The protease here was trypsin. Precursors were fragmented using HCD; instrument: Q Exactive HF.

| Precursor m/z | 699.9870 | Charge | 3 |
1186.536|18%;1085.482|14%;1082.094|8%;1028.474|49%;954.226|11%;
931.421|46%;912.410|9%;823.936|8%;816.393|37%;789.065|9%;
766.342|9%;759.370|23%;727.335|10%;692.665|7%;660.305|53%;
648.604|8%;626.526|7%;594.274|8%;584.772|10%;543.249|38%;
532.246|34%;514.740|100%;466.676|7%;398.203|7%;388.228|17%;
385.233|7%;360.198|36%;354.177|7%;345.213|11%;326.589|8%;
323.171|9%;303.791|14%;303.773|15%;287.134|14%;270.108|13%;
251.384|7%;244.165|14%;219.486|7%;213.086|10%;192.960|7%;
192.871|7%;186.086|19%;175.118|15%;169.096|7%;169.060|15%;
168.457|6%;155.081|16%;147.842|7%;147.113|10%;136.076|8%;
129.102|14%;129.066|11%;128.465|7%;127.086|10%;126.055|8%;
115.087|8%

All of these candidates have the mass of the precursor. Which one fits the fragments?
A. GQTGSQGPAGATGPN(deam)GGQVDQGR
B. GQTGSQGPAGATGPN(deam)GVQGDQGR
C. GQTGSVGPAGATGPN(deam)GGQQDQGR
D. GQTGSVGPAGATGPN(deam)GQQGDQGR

B; GQTGSQGPAGATGPN(deam)GVQGDQGR. Count the b and y ions that match: 13 for A, 15 for B, 4 for C and 6 for D.

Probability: 0.99
Marked peaks:
514.740	y10 2+
660.305	y6
1028.474	y10
931.421	y9
543.249	y11 2+
816.393	y8
360.198	y3
532.246	y5
759.370	y7
186.086	b2
1186.536	y12
155.081	int. GP
175.118	y1
169.060	b2-NH3
287.134	b3
1085.482	y11
270.108	b3-NH3
129.066	int. AG
584.772	y12-H2O 2+
213.086	int. PN(deam)
127.086	int. GP-CO
912.410	b11
766.342	b9-H2O
398.203	int. PAGAT
169.096	int. PA
354.177	int. QGPA